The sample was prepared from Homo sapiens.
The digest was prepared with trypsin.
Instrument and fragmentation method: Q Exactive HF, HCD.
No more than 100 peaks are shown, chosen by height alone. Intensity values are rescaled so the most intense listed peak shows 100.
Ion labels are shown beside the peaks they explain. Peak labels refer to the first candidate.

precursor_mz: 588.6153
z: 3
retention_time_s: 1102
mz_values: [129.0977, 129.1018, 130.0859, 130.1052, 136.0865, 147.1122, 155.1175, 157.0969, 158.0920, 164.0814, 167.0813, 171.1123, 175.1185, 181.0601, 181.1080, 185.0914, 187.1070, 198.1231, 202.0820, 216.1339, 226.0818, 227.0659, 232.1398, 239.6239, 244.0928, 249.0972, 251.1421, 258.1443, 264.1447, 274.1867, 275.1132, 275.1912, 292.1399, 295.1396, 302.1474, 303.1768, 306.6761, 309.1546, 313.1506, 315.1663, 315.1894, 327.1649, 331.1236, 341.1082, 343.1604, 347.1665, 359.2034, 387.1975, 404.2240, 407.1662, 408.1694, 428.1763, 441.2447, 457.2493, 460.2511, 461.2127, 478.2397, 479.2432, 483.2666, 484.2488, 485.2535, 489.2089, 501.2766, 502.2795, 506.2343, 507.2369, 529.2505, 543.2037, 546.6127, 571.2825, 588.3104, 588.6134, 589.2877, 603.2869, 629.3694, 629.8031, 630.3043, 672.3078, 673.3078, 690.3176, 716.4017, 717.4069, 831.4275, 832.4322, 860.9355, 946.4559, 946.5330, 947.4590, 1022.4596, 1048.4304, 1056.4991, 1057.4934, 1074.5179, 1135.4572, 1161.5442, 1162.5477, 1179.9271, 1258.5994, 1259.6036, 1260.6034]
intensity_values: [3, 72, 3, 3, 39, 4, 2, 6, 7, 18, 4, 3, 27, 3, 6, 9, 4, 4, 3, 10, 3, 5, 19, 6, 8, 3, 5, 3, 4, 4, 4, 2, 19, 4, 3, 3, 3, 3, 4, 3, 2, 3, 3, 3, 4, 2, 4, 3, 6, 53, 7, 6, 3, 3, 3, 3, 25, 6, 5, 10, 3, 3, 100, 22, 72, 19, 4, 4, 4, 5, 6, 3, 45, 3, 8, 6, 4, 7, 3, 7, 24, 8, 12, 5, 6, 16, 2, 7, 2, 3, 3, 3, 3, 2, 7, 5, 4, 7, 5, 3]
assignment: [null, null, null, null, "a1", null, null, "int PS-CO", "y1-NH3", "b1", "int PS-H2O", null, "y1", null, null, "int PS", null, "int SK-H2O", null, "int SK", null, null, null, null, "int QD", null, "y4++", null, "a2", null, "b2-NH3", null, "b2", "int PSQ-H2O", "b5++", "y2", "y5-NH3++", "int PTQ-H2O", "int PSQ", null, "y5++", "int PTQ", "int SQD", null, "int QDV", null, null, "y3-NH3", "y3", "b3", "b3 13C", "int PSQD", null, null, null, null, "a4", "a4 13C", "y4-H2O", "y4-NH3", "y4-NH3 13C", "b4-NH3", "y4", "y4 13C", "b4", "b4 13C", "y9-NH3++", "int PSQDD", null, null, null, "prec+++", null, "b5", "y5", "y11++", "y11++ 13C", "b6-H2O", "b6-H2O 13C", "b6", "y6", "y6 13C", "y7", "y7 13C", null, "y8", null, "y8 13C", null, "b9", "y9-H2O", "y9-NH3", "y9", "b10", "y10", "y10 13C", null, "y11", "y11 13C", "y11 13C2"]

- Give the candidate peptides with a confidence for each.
  (+26)-HQDVPSQDDSKPTQR, probability 0.90

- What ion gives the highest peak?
  It is y4 at m/z 501.2766: the last 4 residues (PTQR), charge 1+.

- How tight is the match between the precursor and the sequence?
  +0.4 ppm, based on a calculated m/z of 588.6151.

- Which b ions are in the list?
  b1, b2, b3, b4, b5, b6, b9 and b10.